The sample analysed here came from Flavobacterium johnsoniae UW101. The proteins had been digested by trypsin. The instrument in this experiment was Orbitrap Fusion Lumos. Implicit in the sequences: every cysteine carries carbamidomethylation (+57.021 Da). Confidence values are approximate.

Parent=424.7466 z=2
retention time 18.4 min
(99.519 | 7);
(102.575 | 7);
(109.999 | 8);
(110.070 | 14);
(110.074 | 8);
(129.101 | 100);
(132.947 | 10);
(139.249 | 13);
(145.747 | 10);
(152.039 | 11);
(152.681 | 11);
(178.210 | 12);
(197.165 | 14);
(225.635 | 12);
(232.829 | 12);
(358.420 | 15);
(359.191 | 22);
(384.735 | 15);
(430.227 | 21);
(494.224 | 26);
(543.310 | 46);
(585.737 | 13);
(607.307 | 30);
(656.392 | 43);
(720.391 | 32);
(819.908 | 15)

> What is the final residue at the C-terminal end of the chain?
Lysine, i.e. K.

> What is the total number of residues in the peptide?
The peptide has 7 residues.

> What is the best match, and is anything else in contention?
* KLIAM[Oxidation]EK | 98%

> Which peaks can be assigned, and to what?
y1-H2O: 129.101
y3-CH4SO: 359.191
y4-CH4SO: 430.227
y4: 494.224
y5-CH4SO: 543.310
y5: 607.307
y6: 720.391

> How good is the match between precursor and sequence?
Theoretical m/z 424.7491; mass error -6.0 ppm.

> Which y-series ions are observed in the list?
y4, y5 and y6.